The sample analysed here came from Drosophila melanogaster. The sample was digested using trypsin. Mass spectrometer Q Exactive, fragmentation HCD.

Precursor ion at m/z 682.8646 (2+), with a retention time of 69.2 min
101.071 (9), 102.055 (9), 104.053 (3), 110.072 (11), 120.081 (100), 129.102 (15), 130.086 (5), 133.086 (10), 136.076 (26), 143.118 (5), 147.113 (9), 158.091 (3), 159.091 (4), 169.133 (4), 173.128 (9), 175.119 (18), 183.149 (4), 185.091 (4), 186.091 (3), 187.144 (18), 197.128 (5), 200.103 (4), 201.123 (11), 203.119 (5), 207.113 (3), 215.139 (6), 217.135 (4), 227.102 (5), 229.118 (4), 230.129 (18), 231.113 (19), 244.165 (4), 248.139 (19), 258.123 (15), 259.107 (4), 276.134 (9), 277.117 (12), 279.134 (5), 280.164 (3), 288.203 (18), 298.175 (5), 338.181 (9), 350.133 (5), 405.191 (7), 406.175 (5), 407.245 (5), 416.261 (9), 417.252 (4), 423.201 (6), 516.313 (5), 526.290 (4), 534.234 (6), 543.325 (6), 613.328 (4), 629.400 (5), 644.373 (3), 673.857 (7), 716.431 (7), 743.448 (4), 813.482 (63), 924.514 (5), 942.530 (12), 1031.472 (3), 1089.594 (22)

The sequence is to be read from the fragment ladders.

The precursor ion (m/z 682.8646, charge 2+) has a neutral mass of 1363.715 Da.

y-ion ladder, read starting at the C-terminus, from H2O plus a proton (19.018):
y1 175.119: +156.101 = R
y2 288.203: +113.084 = L/I
y4 516.313: +228.110 = a gap consistent with D + L/I, or E + V, or M + P
y5 629.400: +113.087 = L/I
y6 716.431: +87.031 = S
y7 813.482: +97.051 = P
y8 942.530: +129.048 = E
y9 1089.594: +147.064 = F
Step from the final y ion to the whole peptide (MH+): 275.13 = a gap consistent with F + Q, or K + M(+15.99)

b series, reading in from the N-terminus, initial value a proton (1.007):
b2 276.134: +275.127 = a gap consistent with F + Q, or K + M(+15.99)
b3 423.201: +147.067 = F

These steps get as far as [gap 275.127]FEPSL[gap 228.110]LR, leaving the gaps open. Mass does not tell L from I, so L stands for either.

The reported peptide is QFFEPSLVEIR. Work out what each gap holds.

275.127 Da is QF, whose residues add up to 275.127.
228.110 Da is VE, whose residues add up to 228.111.
Calculated mass 1363.714 Da; observed 1363.715 Da.

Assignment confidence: confident
Explained peaks: 175.119 (y1), 288.203 (y2), 516.313 (y4), 629.400 (y5), 716.431 (y6), 813.482 (y7), 407.245 (y7++), 942.530 (y8), 1089.594 (y9), 276.134 (b2), 423.201 (b3), 158.091 (y1-NH3), 924.514 (y8-H2O), 258.123 (b2-H2O), 259.107 (b2-NH3), 405.191 (b3-H2O), 406.175 (b3-NH3), 534.234 (b4-H2O), 101.071 (a1), 248.139 (a2), 673.857 (parent-H2O++), 173.128 (internal SL-CO), 185.091 (internal PS), 201.123 (internal SL), 227.102 (internal EP), 229.118 (internal VE), 277.117 (internal FE), 280.164 (internal PSL-H2O), 298.175 (internal PSL), 526.290 (internal PSLVE), 102.055 (E immonium), 120.081 (F immonium)